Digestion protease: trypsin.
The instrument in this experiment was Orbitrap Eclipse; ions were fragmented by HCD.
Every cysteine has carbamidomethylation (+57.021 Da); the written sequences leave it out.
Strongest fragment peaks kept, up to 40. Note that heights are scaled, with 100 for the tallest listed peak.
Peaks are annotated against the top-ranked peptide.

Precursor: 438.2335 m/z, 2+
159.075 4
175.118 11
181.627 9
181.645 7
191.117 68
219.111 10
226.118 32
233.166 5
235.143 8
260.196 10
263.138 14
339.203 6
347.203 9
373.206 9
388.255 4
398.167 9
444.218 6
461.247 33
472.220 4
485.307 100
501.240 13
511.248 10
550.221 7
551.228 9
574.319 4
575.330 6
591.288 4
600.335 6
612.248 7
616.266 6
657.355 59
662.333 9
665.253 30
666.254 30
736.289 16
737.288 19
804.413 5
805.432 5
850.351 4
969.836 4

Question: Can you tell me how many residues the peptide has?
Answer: 8 residues.

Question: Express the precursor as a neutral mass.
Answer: It is 874.452 Da, since (m/z − 1.00728) × 2 gives that value.

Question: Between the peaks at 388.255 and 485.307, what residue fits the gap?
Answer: With a residue mass of 97.053, proline (P) matches the gap of 97.052.

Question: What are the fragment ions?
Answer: 260.196 y_2 +IK; 388.255 y_3 +Q; 485.307 y_4 +P; 600.335 y_5 +D; 657.355 y_6 +G; 804.413 y_7 +F; 219.111 b_2 +AF; 616.266 b_6; 191.117 a_2; 226.118 PQ internal; 339.203 PQI internal; 398.167 GDPQ internal

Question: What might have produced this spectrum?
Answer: AFGDPQIK
Confidence in the match: near certain, 99%
Could also be: nothing close

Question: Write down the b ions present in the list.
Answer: b2 and b6.

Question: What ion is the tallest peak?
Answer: What appears at m/z 485.307 is y_4, namely the last 4 residues (PQIK), charge 1+.